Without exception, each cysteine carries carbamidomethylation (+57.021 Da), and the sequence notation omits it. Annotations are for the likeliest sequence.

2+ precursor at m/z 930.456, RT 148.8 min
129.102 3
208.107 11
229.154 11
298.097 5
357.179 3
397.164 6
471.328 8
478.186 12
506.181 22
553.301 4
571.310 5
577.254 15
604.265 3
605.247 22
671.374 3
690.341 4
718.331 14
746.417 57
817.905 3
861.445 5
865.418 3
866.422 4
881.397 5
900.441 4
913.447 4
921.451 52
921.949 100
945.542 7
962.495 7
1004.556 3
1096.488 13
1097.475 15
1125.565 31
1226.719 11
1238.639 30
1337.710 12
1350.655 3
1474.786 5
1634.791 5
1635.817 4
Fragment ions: [(208.107, "b2-H2O"), (229.154, "y2"), (298.097, "internal-CH"), (397.164, "internal-CHV"), (506.181, "b4-NH3"), (604.265, "b5-H2O"), (605.247, "b5-NH3"), (718.331, "b6-NH3"), (746.417, "y6"), (817.905, "y13^2+"), (861.445, "y7"), (866.422, "y14^2+"), (881.397, "b7-NH3"), (921.451, "precursor-H2O^2+"), (921.949, "precursor-NH3^2+"), (962.495, "y8"), (1096.488, "b9-H2O"), (1097.475, "b9-NH3"), (1125.565, "y9"), (1238.639, "y10"), (1337.710, "y11"), (1474.786, "y12"), (1634.791, "y13")]
Peptide: QPCHVIYTDYRPTPL 99%
Molecular formula: C84H126N22O24S; Monoisotopic mass: 1858.9036 Da; Bond coverage: 10 of 14; Organism: Homo sapiens; Stretches of unproven order: Y10-T13, P14-L15

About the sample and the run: The biological material was derived from Homo sapiens. Precursor fragmentation: HCD.